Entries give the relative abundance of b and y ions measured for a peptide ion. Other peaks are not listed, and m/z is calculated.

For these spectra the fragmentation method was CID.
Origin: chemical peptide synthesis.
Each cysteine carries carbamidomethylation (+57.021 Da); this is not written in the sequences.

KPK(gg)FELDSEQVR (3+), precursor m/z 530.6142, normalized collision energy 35
<peaks>
175.119 <11%> y1,
201.627 <2%> y3(2+),
226.155 <12%> b2,
266.148 <1%> y4(2+),
274.187 <17%> y2,
308.184 <4%> b4(2+),
309.664 <13%> y5(2+),
367.177 <12%> y6(2+),
372.706 <26%> b5(2+),
402.246 <52%> y3,
423.719 <24%> y7(2+),
429.248 <99%> b6(2+),
468.293 <9%> b3,
486.761 <100%> b7(2+),
488.241 <6%> y8(2+),
561.775 <6%> y9(2+),
594.798 <34%> b9(2+),
615.361 <12%> b4,
618.321 <80%> y5,
658.828 <14%> b10(2+),
682.844 <7%> y10(2+),
708.362 <37%> b11(2+),
731.370 <23%> y11(2+),
733.348 <83%> y6,
744.404 <39%> b5,
846.432 <17%> y7,
857.488 <21%> b6,
972.515 <8%> b7,
1059.547 <1%> b8
</peaks>

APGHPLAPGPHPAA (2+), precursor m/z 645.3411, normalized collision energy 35
<peaks>
258.145 <12%> y3,
363.178 <28%> b4,
460.230 <2%> b5,
464.256 <3%> y10(2+),
492.257 <2%> y5,
516.772 <30%> b11(2+),
532.785 <18%> y11(2+),
549.278 <4%> y6,
561.296 <11%> y12(2+),
565.299 <6%> b12(2+),
573.314 <10%> b6,
600.817 <28%> b13(2+),
609.823 <18%> y13(2+),
717.368 <11%> y8,
741.404 <1%> b8,
798.426 <3%> b9,
830.452 <4%> y9,
927.505 <100%> y10,
1032.537 <31%> b11,
1064.564 <2%> y11,
1121.585 <3%> y12
</peaks>

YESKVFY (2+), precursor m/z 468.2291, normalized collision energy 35
<peaks>
182.081 <25%> y1,
278.660 <1%> y4(2+),
293.113 <46%> b2,
329.150 <9%> y2,
377.692 <6%> b6(2+),
380.145 <3%> b3,
386.697 <1%> y6(2+),
428.218 <1%> y3,
508.240 <2%> b4,
556.313 <3%> y4,
607.309 <6%> b5,
643.345 <100%> y5,
754.377 <38%> b6,
772.388 <8%> y6
</peaks>

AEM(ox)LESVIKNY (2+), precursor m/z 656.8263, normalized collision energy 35
<peaks>
296.124 <32%> y2,
348.122 <5%> b3,
424.219 <45%> y3,
461.206 <4%> b4,
509.268 <14%> b9(2+),
537.303 <22%> y4,
556.786 <20%> y9(2+),
566.289 <100%> b10(2+),
590.249 <18%> b5,
621.308 <2%> y10(2+),
636.372 <6%> y5,
677.281 <5%> b6,
723.404 <19%> y6,
776.349 <20%> b7,
852.446 <7%> y7,
889.434 <57%> b8,
965.530 <5%> y8,
1017.529 <32%> b9,
1112.566 <4%> y9,
1131.571 <12%> b10
</peaks>

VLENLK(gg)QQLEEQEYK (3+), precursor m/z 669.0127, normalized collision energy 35
<peaks>
213.160 <17%> b2,
284.142 <1%> y4(2+),
310.176 <15%> y2,
342.202 <13%> b3,
348.664 <2%> y5(2+),
406.237 <1%> b6(2+),
413.185 <4%> y6(2+),
439.219 <10%> y3,
456.245 <7%> b4,
469.727 <12%> y7(2+),
470.267 <13%> b7(2+),
533.756 <19%> y8(2+),
567.277 <9%> y4,
569.329 <38%> b5,
590.838 <28%> b9(2+),
597.786 <69%> y9(2+),
655.359 <18%> b10(2+),
696.320 <33%> y5,
718.854 <66%> y10(2+),
719.880 <26%> b11(2+),
775.396 <25%> y11(2+),
783.910 <8%> b12(2+),
811.467 <30%> b6,
825.362 <69%> y6,
832.418 <51%> y12(2+),
848.431 <20%> b13(2+),
896.939 <100%> y13(2+),
929.963 <13%> b14(2+),
938.447 <26%> y7,
939.526 <29%> b7,
953.481 <49%> y14(2+),
1066.505 <7%> y8,
1067.584 <6%> b8,
1180.668 <2%> b9,
1194.564 <2%> y9
</peaks>

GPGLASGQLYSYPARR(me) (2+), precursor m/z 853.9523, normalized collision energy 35
<peaks>
325.187 <8%> b4,
345.236 <2%> y2,
396.224 <6%> b5,
483.256 <3%> b6,
513.326 <13%> y4,
520.288 <3%> y8(2+),
540.278 <4%> b7,
584.317 <6%> y9(2+),
612.828 <16%> y10(2+),
656.344 <13%> y11(2+),
668.336 <6%> b8,
676.389 <11%> y5,
691.862 <16%> y12(2+),
748.404 <19%> y13(2+),
759.889 <8%> b15(2+),
763.421 <24%> y6,
776.915 <100%> y14(2+),
781.420 <11%> b9,
825.442 <37%> y15(2+),
926.484 <18%> y7,
944.484 <6%> b10,
1031.516 <5%> b11,
1039.568 <8%> y8,
1167.627 <2%> y9,
1194.579 <9%> b12,
1224.648 <4%> y10,
1291.632 <1%> b13,
1311.680 <5%> y11,
1382.718 <3%> y12,
1518.770 <41%> b15,
1552.823 <2%> y14
</peaks>

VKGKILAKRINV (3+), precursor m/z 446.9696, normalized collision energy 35
<peaks>
228.171 <4%> b2,
407.269 <2%> y7(2+),
463.811 <3%> y8(2+),
497.848 <2%> b9(2+),
501.314 <3%> y4,
527.858 <3%> y9(2+),
554.390 <2%> b10(2+),
556.369 <100%> y10(2+),
611.411 <5%> b11(2+),
620.417 <26%> y11(2+),
629.409 <3%> y5,
700.446 <4%> y6,
813.531 <3%> y7
</peaks>

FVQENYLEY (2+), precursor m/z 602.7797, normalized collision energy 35
<peaks>
182.081 <17%> y1,
247.144 <5%> b2,
311.124 <10%> y2,
375.203 <4%> b3,
424.208 <13%> y3,
504.245 <8%> b4,
587.271 <13%> y4,
618.288 <10%> b5,
701.314 <4%> y5,
781.352 <21%> b6,
830.357 <4%> y6,
894.436 <30%> b7,
1023.478 <100%> b8
</peaks>

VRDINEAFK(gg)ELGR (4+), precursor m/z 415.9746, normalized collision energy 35
<peaks>
173.116 <3%> y3(2+),
175.119 <3%> y1,
232.140 <27%> y2,
242.648 <2%> b4(2+),
256.177 <1%> b2,
288.496 <3%> y6(3+),
299.669 <15%> b5(2+),
312.175 <3%> y7(3+),
345.224 <23%> y3,
358.706 <24%> y5(2+),
364.190 <18%> b6(2+),
371.204 <7%> b3,
393.204 <10%> y9(3+),
396.544 <14%> b9(3+),
399.709 <31%> b7(2+),
430.898 <5%> y10(3+),
432.240 <100%> y6(2+),
439.558 <13%> b10(3+),
467.759 <39%> y7(2+),
469.241 <2%> y11(3+),
473.243 <6%> b8(2+),
474.267 <18%> y4,
477.253 <5%> b11(3+),
484.288 <10%> b4,
521.274 <3%> y12(3+),
532.280 <17%> y8(2+),
589.302 <11%> y9(2+),
594.312 <4%> b9(2+),
598.331 <5%> b5,
658.833 <11%> b10(2+),
716.405 <1%> y5,
727.373 <5%> b6,
781.408 <4%> y12(2+),
798.410 <1%> b7
</peaks>

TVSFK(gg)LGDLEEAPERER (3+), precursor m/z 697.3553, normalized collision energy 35
<peaks>
201.123 <2%> b2,
288.155 <3%> b3,
379.201 <7%> y6(2+),
424.237 <2%> b7(2+),
435.224 <2%> b4,
443.723 <5%> y7(2+),
460.263 <2%> y3,
538.293 <2%> b9(2+),
564.786 <17%> y9(2+),
589.305 <3%> y4,
602.814 <3%> b10(2+),
622.299 <10%> y10(2+),
650.810 <59%> y11(2+),
667.335 <5%> b11(2+),
677.362 <9%> b5,
686.358 <16%> y5,
707.352 <26%> y12(2+),
751.380 <3%> b13(2+),
757.395 <2%> y6,
790.446 <7%> b6,
815.902 <3%> b14(2+),
828.421 <19%> y13(2+),
847.467 <5%> b7,
893.952 <2%> b15(2+),
901.955 <26%> y14(2+),
945.471 <100%> y15(2+),
958.473 <3%> b16(2+),
962.494 <5%> b8
</peaks>

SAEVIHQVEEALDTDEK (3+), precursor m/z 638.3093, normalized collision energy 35
<peaks>
276.155 <3%> y2,
288.119 <4%> b3,
360.674 <8%> y6(2+),
383.198 <1%> b7(2+),
387.187 <3%> b4,
391.182 <5%> y3,
396.193 <2%> y7(2+),
432.732 <6%> b8(2+),
460.714 <2%> y8(2+),
492.230 <11%> y4,
497.254 <16%> b9(2+),
500.271 <2%> b5,
525.235 <4%> y9(2+),
561.775 <47%> b10(2+),
574.770 <4%> y10(2+),
597.293 <100%> b11(2+),
607.257 <61%> y5,
653.836 <27%> b12(2+),
707.328 <8%> y12(2+),
711.349 <17%> b13(2+),
720.341 <42%> y6,
761.873 <14%> b14(2+),
763.870 <15%> y13(2+),
765.389 <6%> b7,
791.378 <14%> y7,
813.404 <10%> y14(2+),
819.386 <5%> b15(2+),
864.457 <7%> b8,
877.926 <31%> y15(2+),
883.908 <8%> b16(2+),
920.421 <13%> y8,
993.500 <6%> b9,
1049.463 <6%> y9,
1122.543 <3%> b10,
1193.580 <7%> b11
</peaks>

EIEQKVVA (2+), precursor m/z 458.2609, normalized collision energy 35
<peaks>
189.123 <31%> y2,
243.134 <9%> b2,
288.192 <3%> y3,
337.198 <12%> y6(2+),
364.203 <17%> b6(2+),
372.177 <3%> b3,
393.740 <4%> y7(2+),
413.737 <100%> b7(2+),
416.287 <16%> y4,
500.235 <3%> b4,
544.345 <12%> y5,
628.330 <4%> b5,
673.388 <23%> y6,
727.398 <37%> b6,
826.467 <11%> b7
</peaks>

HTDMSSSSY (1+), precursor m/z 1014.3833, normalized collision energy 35
<peaks>
354.141 <22%> b3,
356.145 <2%> y3,
443.177 <5%> y4,
485.181 <45%> b4,
530.209 <7%> y5,
572.213 <48%> b5,
659.245 <36%> b6,
661.250 <10%> y6,
746.277 <64%> b7,
776.277 <14%> y7,
833.309 <100%> b8,
877.324 <18%> y8
</peaks>